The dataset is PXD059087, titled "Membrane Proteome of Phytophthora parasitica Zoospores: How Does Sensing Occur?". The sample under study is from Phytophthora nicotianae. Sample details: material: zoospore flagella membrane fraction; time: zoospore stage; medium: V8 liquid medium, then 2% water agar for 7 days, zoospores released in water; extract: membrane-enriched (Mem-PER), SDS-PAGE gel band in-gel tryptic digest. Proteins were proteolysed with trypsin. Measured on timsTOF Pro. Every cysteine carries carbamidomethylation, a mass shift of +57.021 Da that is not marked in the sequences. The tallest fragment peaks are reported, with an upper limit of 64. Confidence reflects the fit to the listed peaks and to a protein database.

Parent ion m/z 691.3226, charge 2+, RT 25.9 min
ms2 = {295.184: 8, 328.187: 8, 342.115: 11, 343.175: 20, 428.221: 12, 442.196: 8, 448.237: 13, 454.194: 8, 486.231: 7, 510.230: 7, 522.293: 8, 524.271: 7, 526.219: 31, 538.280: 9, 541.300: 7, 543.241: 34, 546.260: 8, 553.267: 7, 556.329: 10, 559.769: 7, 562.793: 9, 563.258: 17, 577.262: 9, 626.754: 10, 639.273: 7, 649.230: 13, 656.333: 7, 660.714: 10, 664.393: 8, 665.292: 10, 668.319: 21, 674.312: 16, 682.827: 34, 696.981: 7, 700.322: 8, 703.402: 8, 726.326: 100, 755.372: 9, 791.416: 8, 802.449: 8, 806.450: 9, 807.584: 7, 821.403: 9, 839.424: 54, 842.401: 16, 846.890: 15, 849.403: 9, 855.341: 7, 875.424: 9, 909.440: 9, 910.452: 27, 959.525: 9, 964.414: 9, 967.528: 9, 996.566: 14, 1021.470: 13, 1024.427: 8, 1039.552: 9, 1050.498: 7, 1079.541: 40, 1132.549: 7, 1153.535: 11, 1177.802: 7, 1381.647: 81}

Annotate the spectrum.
[(448.237, "y3"), (563.258, "y4"), (726.326, "y5"), (839.424, "y6"), (910.452, "y7"), (1153.535, "y9"), (577.262, "y9^2+"), (543.241, "b5"), (656.333, "b6"), (821.403, "y6-18"), (1021.470, "y8-18"), (454.194, "b4-18"), (526.219, "b5-17"), (1381.647, "p")]

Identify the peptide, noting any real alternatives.
1. LDNEAIYDICR [99%]

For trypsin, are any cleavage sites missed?
There are none.